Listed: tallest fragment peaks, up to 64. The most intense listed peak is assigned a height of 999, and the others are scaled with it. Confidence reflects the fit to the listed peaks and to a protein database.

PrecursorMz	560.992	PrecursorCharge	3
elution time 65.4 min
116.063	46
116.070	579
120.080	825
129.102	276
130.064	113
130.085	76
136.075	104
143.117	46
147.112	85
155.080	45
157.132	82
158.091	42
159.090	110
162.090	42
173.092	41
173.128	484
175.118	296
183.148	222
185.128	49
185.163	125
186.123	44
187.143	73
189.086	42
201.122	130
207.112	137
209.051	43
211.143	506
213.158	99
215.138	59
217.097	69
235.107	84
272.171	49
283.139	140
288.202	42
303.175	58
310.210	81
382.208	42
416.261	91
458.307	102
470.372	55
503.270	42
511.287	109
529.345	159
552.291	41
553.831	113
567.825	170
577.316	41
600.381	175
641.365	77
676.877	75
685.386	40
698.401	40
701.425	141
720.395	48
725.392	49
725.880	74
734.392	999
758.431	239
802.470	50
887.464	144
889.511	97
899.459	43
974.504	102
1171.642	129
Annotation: 158.09: y1-NH3, 173.13: a2, 175.12: y1, 201.12: b2, 283.14: internal-PGQ, 303.18: y2, 310.21: internal-VPL, 382.21: internal-VPGQ, 416.26: y3, 529.35: y4, 577.32: y11-H2O++, 600.38: y5, 701.43: y6, 802.47: y7, 889.51: y8, 1171.64: y11
Assignment: TVPLVPGQSTTALLQR (confidence 99%)
Formula: C74H129N21O23
Theoretical neutral mass: 1679.9570 Da
Intensity explained: 24%
Bonds covered: 10 of 15
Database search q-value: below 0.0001
From protein: D-glycero-beta-D-manno-heptose 1-phosphate adenylyltransferase (rfaEb, A0A0K2GK64)
Residues: 139-154
Taxon: Nitrospira moscoviensis
Neutral mass: 1679.954 Da
Probable co-eluting peptide: FSEGGWGIIR [z=2] - 235.11: b2, 288.20: y2, 458.31: y4, 758.43: y7, 887.46: y8, 974.50: y9

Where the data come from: Species sampled: Nitrospira moscoviensis. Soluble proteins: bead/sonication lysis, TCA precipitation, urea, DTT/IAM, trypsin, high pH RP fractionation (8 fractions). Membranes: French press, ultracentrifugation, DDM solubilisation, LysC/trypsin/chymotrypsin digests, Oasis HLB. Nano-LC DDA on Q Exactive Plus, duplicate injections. Sample details: run type: fraction series; strain: M-1; genome: NZ_CP011801.1; material: cells; medium: NOB mineral salts medium with nitrite; setting: membrane bioreactor, steady state; extract: soluble protein fraction, high pH reversed-phase fractionated; fraction: high pH fraction 6. The protease here was trypsin.